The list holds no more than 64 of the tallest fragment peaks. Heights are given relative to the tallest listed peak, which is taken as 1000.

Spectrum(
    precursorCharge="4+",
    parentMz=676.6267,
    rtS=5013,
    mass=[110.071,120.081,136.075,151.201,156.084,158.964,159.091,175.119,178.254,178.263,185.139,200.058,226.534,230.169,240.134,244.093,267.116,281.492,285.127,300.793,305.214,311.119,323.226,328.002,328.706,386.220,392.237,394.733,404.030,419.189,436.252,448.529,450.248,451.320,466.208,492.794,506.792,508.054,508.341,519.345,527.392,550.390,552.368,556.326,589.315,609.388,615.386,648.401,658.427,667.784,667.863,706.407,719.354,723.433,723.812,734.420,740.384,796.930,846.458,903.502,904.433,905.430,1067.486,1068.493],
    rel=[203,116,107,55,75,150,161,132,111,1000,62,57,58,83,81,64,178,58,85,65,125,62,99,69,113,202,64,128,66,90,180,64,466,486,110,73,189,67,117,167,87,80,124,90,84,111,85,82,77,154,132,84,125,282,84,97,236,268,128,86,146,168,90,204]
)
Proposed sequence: (+304.21)-TLHDQLVLAAEK(+304.21)LEDEDR
Certainty: 99%
Mods: a TMTpro tag on the N-terminus and a TMTpro tag on K12; Formula: C105[13C]14H197N27[15N]4O39; Calculated monoisotopic mass: 2702.4736 Da; Mass error: +1.5 ppm; Intensity explained: 27%; Protein match: Angiotensinogen (Agt, P11859); Location: 74-91; Taxon: Mus musculus; Residues whose order the peaks leave open: T1-L2, A9-D15, E16-D17
Identified fragments: b5²⁺ 450.248, y11²⁺ 796.930, y10²⁺ 740.384, immonium H 110.071, b4²⁺ 386.220, b6²⁺ 506.792, b2 519.345, y1 175.119, y12²⁺ 846.458, cleaved tag 305.214, b3²⁺ 328.706, b7²⁺ 556.326, y3 419.189

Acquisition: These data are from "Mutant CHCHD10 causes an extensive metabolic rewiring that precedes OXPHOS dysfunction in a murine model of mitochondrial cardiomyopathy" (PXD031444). The sample was taken from Mus musculus. Sample details: material: heart. The proteins had been digested by trypsin. The spectra come from Orbitrap Fusion Lumos, and fragmentation was by HCD.